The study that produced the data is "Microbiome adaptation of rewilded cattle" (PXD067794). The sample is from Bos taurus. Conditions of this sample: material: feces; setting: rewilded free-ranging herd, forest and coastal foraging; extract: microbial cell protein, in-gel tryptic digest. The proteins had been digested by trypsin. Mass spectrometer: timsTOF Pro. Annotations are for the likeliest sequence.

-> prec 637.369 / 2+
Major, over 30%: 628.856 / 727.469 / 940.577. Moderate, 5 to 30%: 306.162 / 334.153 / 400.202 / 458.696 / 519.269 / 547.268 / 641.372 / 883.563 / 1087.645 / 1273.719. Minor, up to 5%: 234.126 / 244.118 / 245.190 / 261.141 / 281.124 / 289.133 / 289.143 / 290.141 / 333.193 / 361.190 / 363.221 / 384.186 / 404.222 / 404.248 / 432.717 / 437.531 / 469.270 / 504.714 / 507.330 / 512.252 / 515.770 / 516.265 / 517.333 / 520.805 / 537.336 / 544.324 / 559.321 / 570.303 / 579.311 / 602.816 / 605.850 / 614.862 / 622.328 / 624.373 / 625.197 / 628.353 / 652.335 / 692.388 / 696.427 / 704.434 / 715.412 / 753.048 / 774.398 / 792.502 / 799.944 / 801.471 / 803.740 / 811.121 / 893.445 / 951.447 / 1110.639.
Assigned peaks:
| m/z | ion |
|---|---|
| 404.248 | y_4 |
| 517.333 | y_5 +I |
| 727.469 | y_7 +PL |
| 883.563 | y_9 +GV |
| 940.577 | y_10 +G |
| 1087.645 | y_11 +F |
| 544.324 | y_11 2+ |
| 334.153 | b_2 +WF |
| 547.268 | b_5 +GGV |
| 306.162 | a_2 |
| 519.269 | a_5 |
| 628.353 | precursor-H2O 2+ |
| 628.856 | precursor-NH3 2+ |
| 1273.719 | precursor |
Suggested sequence: WFGGVPLISLGK
Est. probability: 99%
Formula: C63H96N14O14 | Theoretical neutral mass: 1272.7230 Da | Explained intensity: 68% | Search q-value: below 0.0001 | Protein: NADH dehydrogenase [ubiquinone] 1 alpha subcomplex subunit 9, mitochondrial (NDUFA9, P34943) | Protein positions: 222-233 | Protein's organism: Bos taurus | Neutral mass: 1272.723 Da | Residues whose order the peaks leave open: G4-V5, P6-L7, S9-K12